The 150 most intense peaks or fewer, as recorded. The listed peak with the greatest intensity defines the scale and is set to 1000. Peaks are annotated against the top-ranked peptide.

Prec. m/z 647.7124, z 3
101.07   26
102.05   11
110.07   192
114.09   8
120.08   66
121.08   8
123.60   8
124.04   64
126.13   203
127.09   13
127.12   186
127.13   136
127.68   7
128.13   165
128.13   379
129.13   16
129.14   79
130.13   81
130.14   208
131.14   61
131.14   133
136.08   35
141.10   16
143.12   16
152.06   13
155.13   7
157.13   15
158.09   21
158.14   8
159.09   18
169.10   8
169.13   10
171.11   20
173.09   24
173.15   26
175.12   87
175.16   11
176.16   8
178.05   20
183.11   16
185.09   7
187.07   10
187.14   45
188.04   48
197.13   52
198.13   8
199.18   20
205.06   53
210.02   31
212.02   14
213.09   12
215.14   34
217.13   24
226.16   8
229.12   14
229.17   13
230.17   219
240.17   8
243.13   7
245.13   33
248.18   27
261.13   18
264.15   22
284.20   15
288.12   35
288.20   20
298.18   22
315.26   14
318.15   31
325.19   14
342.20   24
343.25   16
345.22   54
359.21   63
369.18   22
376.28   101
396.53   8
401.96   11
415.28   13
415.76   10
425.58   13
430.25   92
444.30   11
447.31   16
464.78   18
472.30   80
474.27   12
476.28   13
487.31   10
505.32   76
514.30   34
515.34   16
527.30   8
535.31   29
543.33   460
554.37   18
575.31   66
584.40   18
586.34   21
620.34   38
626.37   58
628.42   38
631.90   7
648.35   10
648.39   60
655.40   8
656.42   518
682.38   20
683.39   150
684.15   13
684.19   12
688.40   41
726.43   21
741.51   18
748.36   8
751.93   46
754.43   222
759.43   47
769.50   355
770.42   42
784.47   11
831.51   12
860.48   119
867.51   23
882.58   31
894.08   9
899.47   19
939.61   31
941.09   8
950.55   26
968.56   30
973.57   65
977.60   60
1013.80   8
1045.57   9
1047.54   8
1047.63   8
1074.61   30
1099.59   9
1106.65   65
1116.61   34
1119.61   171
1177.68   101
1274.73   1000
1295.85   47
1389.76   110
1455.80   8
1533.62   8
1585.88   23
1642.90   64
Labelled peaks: y_1 at 175.12, y_2 at 288.20, y_3 at 345.22, y_4 at 474.27, y_5 at 575.31, y_6 at 688.40, y_7 at 759.43, y_8 at 860.48, y_9 at 973.57, y_10 at 1074.61, b_1 at 359.21, b_2 at 430.25, b_3 at 527.30, b_4 at 626.37, b_5 at 683.39, b_6 at 754.43, b_7 at 867.51, b_8 at 968.56, y_1-NH3 at 158.09, b_8-H2O at 950.55, a_5 at 655.40, a_6 at 726.43, imm. E at 102.05, whole tag at 230.17, reporter ion at 126.13, reporter ion at 127.12, reporter ion at 127.13, reporter ion at 128.13, reporter ion at 128.13, reporter ion at 129.13, reporter ion at 129.14, reporter ion at 130.13, reporter ion at 130.14, reporter ion at 131.14, reporter ion at 131.14
Potential peptides:
* (+229.16)-EAPVGALTLTALTEGIR: 0.99
PTMs: a TMT 6/10/11-plex tag on the N-terminus; Precursor mass error: +0.4 ppm; Matched intensity: 37%; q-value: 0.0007; Taxon: Homo sapiens; Measured neutral mass: 1940.115 Da

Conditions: Sample source (organism): Homo sapiens. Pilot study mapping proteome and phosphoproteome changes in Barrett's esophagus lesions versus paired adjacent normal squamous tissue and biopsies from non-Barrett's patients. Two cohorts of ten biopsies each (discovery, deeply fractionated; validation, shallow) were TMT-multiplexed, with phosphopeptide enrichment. Sample details: material: esophageal biopsy; multiplexed: Barrett's esophagus, paired adjacent normal and non-Barrett's control biopsies. Digestion: trypsin. Run on Q Exactive HF-X. Charge deconvolution was applied to those fragments whose charge was readable.